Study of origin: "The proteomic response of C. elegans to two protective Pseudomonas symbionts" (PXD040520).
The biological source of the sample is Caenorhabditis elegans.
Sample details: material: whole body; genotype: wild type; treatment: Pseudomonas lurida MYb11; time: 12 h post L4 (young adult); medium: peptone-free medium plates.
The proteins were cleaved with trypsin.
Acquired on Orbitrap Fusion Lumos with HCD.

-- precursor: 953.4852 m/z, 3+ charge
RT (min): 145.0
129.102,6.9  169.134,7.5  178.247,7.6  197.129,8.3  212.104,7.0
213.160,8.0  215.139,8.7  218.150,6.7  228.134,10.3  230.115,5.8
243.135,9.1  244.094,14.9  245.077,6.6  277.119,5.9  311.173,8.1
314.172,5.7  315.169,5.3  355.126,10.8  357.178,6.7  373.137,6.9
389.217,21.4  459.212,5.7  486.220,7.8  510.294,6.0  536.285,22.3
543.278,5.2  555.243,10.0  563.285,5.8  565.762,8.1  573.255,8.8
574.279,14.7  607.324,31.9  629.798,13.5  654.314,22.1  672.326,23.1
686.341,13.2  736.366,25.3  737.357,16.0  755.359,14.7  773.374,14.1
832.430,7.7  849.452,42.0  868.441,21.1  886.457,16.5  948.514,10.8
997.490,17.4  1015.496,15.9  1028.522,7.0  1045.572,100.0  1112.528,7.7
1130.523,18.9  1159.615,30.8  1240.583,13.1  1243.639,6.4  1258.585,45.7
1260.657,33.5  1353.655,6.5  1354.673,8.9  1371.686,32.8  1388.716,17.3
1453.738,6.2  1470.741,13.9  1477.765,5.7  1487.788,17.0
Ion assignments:
218.150	y2
389.217	y4
536.285	y5
607.324	y6
736.366	y7
849.452	y8
948.514	y9
1045.572	y10
1159.615	y11
1260.657	y12
1388.716	y13
1487.788	y14
573.255	b5
672.326	b6
773.374	b7
886.457	b8
1015.496	b9
1130.523	b10
565.762	b10(2+)
1258.585	b11
629.798	b11(2+)
1371.686	b12
686.341	b12(2+)
1470.741	b13
129.102	y1-H2O
315.169	y3-NH3
832.430	y8-NH3
1243.639	y12-NH3
555.243	b5-H2O
654.314	b6-H2O
755.359	b7-H2O
868.441	b8-H2O
997.490	b9-H2O
1112.528	b10-H2O
1240.583	b11-H2O
1353.655	b12-H2O
169.134	internal PV-CO
197.129	internal PV
212.104	internal NP
213.160	internal IV
215.139	internal TL
228.134	internal VQ
230.115	internal QT
243.135	internal LE
244.094	internal DQ
245.077	internal ED
311.173	internal NPV
314.172	internal LEA
355.126	internal EDQ-H2O
357.178	internal DQI
373.137	internal EDQ
459.212	internal TLED
486.220	internal LEDQ
510.294	internal PVLEA
Candidates:
1. EGEKEVTLEDQIVQTNPVLEAFGNAK	0.99
Modifications: none
Formula: C124H200N32O45
Mass error: -0.3 ppm
Explained intensity: 91%
Protein match: Myosin-1 (myo-1, P02567)
Neutral mass: 2857.434 Da
Residues whose order the peaks leave open: E1-E5, G23-N24, A25-K26